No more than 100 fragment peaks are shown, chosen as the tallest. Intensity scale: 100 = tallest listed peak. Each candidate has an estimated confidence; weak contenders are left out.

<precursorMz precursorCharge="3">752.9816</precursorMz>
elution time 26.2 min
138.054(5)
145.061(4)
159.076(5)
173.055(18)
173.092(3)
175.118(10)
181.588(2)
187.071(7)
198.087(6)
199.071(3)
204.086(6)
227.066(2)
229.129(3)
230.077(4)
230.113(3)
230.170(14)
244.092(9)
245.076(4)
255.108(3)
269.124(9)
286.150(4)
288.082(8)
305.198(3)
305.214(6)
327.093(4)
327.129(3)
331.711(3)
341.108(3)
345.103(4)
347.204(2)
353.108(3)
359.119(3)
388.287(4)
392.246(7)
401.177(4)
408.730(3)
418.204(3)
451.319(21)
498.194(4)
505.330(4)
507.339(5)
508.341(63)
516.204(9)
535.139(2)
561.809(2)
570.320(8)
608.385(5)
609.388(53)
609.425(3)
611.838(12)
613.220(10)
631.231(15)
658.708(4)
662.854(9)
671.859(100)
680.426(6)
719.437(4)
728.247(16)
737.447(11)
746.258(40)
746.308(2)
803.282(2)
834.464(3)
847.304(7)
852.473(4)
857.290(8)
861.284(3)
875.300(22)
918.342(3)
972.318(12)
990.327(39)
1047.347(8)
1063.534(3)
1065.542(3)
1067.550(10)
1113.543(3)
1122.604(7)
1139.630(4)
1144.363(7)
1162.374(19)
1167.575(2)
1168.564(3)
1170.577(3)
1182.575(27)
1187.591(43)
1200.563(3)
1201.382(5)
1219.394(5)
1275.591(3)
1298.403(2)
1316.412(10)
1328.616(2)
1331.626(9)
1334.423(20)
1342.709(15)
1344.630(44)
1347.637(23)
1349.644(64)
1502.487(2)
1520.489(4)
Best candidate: ERDDDDEDGDGDADGATGK[+304.2071], 99%
Mods: a TMTpro tag on K19
Molecular formula: C80[13C]7H134N24[15N]2O44
Precursor error: +0.3 ppm
Share of listed intensity explained: 51%
Bond coverage: 17 of 18
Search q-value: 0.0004
Source protein: Methionine aminopeptidase 2 (Metap2, O08663)
Species: Mus musculus
Stretches of unproven order: E1-R2
Peak identities:
| m/z | ion |
|---|---|
| 451.319 | y1 |
| 508.341 | y2 |
| 609.388 | y3 |
| 305.198 | y3^2 |
| 680.426 | y4 |
| 737.447 | y5 |
| 852.473 | y6 |
| 286.150 | b2 |
| 401.177 | b3 |
| 516.204 | b4 |
| 631.231 | b5 |
| 746.258 | b6 |
| 875.300 | b7 |
| 990.327 | b8 |
| 1047.347 | b9 |
| 1162.374 | b10 |
| 1219.394 | b11 |
| 1334.423 | b12 |
| 1520.489 | b14 |
| 331.711 | y4-18^2 |
| 719.437 | y5-18 |
| 834.464 | y6-18 |
| 269.124 | b2-17 |
| 498.194 | b4-18 |
| 613.220 | b5-18 |
| 728.247 | b6-18 |
| 857.290 | b7-18 |
| 972.318 | b8-18 |
| 1144.363 | b10-18 |
| 1201.382 | b11-18 |
| 1316.412 | b12-18 |
| 658.708 | b12-18^2 |
| 1502.487 | b14-18 |
| 847.304 | a7 |
| 145.061 | internal DG-28 |
| 159.076 | internal TG |
| 173.055 | internal DG |
| 173.092 | internal AT |
| 187.071 | internal DA |
| 227.066 | internal DE-18 |
| 230.077 | internal GDG |
| 230.113 | internal GAT |
| 244.092 | internal GDA |
| 245.076 | internal DE |
| 288.082 | internal DGD |
| 345.103 | internal DGDG |
| 359.119 | internal DGDA |
| 305.214 | cleaved tag |

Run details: In terms of species, the sample is from Mus musculus. Conditions of this sample: material: chondrocytes; extract: total protein (unenriched); fraction: 06. Digestion was done with trypsin. Recorded on Orbitrap Fusion Lumos.